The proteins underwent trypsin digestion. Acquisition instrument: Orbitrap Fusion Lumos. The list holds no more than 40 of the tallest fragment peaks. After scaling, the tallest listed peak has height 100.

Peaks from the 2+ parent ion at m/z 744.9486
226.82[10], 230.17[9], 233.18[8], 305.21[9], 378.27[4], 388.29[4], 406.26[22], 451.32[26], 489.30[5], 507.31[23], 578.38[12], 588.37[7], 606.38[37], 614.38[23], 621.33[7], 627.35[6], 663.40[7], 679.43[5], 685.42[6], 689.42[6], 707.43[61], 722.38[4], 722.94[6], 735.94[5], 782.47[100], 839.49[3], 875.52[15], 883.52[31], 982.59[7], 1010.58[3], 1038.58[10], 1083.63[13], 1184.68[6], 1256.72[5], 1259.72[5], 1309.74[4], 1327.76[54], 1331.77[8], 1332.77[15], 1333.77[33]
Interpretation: (+304.21)-TTVTPAYK(+304.21) [0.99]
Modified residues: a TMTpro tag on the N-terminus and a TMTpro tag on K8
Calculated mass: 1487.8845 Da
Mass error: -1.2 ppm
Matched intensity: 69%
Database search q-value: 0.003
Neutral mass: 1487.883 Da
Specificity: one end was not made by the enzyme
Order taken from the database: none
Peak annotations: 305.21 is cleaved tag, 378.27 is a1, 406.26 is b1, 451.32 is y1, 489.30 is b2-H2O, 507.31 is b2, 578.38 is a3, 588.37 is b3-H2O, 606.38 is b3, 614.38 is y2, 679.43 is a4, 685.42 is y3, 689.42 is b4-H2O, 707.43 is b4, 735.94 is parent-H2O(2+), 782.47 is y4, 875.52 is b6, 883.52 is y5, 982.59 is y6, 1010.58 is a7, 1038.58 is b7, 1083.63 is y7